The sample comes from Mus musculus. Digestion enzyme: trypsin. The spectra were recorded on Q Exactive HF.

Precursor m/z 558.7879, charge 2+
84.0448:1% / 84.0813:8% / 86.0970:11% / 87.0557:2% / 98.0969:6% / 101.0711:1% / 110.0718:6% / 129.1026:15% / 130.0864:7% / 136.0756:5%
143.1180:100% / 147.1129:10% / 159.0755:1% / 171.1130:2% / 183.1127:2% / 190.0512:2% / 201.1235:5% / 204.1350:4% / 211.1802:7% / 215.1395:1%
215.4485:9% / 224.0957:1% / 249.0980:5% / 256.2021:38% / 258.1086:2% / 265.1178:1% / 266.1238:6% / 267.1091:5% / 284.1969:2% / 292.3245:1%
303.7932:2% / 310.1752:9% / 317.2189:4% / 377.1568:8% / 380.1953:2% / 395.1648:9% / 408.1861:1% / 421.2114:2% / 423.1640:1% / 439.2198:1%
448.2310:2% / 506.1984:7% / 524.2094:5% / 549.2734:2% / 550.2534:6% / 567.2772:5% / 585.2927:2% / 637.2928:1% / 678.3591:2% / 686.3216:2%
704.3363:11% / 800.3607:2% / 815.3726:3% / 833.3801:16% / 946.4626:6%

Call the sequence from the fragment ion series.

Precursor: m/z 558.7879; charge: 2+; neutral mass: 1115.561 Da.

Stepping through the y ions from the C-terminus, beginning from water plus a proton (19.018):
y1 147.1129: +128.0951 = K
y2 310.1752: +163.0623 = Y
y3 439.2198: +129.0446 = E
y4 567.2772: +128.0574 = Q
y5 704.3363: +137.0591 = H
y6 833.3801: +129.0438 = E
y7 946.4626: +113.0825 = L/I
Mass difference, last y ion to MH+: 170.11 = L/I with the terminal +57.02

b series read N-terminus first; origin at a proton (1.007):
b1 171.1130: +170.1057 = L/I with the terminal +57.02
b2 284.1969: +113.0839 = L/I
b 678.3591: +394.1622 = a stretch of undetermined residues
Delta mass, final b ion to full peptide (MH+ minus water): 420.20 = a stretch of undetermined residues

The match is the peptide [Carbamidomethyl]-LIEHQEYK. Its calculated mass is 1115.561 Da. The ladders do not distinguish L from I.

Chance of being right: 0.90
Peaks accounted for:
y1 147.1129
y2 310.1752
y3 439.2198
y4 567.2772
y5 704.3363
y6 833.3801
y7 946.4626
b1 171.1130
b2 284.1969
b5 678.3591
y1-18 129.1026
y1-17 130.0864
y3-18 421.2114
y4-17 550.2534
y5-18 686.3216
y6-18 815.3726
y6-18^2 408.1861
a1 143.1180
a2 256.2021
int EH-18 249.0980
int QE 258.1086
int HQ 266.1238
int EH 267.1091
int EHQ-18 377.1568
int IEH 380.1953
int EHQ 395.1648
int EHQE 524.2094
E-18 immonium 84.0448
K-17 immonium 84.0813
L/I immonium 86.0970
Q immonium 101.0711
H immonium 110.0718
Y immonium 136.0756